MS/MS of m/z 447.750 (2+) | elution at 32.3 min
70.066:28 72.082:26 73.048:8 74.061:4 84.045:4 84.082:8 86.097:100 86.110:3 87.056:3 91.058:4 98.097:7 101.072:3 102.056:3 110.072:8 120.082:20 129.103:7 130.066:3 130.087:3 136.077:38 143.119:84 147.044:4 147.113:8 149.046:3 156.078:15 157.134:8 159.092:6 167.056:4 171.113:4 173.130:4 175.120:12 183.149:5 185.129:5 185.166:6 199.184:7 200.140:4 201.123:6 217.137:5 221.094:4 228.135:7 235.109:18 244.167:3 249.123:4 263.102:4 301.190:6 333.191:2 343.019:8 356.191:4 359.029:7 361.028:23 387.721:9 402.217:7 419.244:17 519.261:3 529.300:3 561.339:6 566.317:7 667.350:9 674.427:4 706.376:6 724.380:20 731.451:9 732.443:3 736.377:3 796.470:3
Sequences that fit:
- (+57.02)-LGTFPFR, 0.45
Precursor neutral mass: 893.485 Da
Fragment annotation: 86.097 immonium L/I | 143.119 a1 | 70.066 immonium P | 724.380 y6 | 120.082 immonium F | 419.244 y3 | 175.120 y1 | 402.217 y3-NH3 | 566.317 y4 | 228.135 b2 | 301.190 a3 | 706.376 y6-H2O | 200.140 a2 | 171.113 b1 | 249.123 int. TF | 74.061 immonium T

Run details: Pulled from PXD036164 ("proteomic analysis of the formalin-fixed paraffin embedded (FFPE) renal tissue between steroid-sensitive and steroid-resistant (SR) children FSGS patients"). Sample origin: Homo sapiens. Digested with trypsin. Spectra were recorded on Q Exactive HF using HCD fragmentation.